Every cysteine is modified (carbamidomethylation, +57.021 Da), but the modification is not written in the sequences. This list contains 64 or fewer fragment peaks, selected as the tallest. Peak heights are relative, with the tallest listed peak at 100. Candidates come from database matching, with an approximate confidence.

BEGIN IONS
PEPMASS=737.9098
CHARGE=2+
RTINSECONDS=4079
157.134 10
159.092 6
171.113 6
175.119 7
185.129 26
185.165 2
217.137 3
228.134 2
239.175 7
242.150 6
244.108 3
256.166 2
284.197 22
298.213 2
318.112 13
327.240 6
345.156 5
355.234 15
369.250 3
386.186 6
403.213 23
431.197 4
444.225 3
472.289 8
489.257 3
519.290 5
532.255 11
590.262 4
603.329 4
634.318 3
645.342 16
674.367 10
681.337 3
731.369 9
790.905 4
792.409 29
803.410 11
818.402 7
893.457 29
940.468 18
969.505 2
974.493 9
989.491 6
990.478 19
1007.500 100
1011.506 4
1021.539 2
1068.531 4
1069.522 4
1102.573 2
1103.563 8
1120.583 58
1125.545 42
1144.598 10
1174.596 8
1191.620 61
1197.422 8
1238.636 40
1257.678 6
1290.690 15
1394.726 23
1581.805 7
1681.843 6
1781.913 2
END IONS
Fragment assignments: 175.119 (y1) | 403.213 (y3) | 532.255 (y4) | 645.342 (y5) | 792.409 (y6) | 893.457 (y7) | 1007.500 (y8) | 1120.583 (y9) | 1191.620 (y10) | 1290.690 (y11) | 185.129 (b2) | 284.197 (b3) | 355.234 (b4) | 386.186 (y3-17) | 989.491 (y8-18) | 990.478 (y8-17) | 1102.573 (y9-18) | 1103.563 (y9-17) | 1174.596 (y10-17) | 157.134 (a2) | 327.240 (a4) | 171.113 (internal AV) | 228.134 (internal IN) | 242.150 (internal AVA)
Best hit: LAVAINTFLEPMR 99%
PTMs: none; Molecular formula: C67H111N17O18S; Precursor error: +2.5 ppm; Protein match: Tryptophan--tRNA ligase (trpS, A0A0B7GX31); Position in protein: 277-289; Observed mass: 1473.805 Da

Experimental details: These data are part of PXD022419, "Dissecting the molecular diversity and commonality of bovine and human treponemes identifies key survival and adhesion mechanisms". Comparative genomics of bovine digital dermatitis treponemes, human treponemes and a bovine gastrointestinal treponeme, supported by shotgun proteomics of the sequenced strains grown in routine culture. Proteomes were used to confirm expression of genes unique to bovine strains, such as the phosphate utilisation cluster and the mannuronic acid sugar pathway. Experimental condition: organism: Treponema phagedenis; material: cell pellet. The peptides result from digestion with trypsin. Instrument: Q Exactive.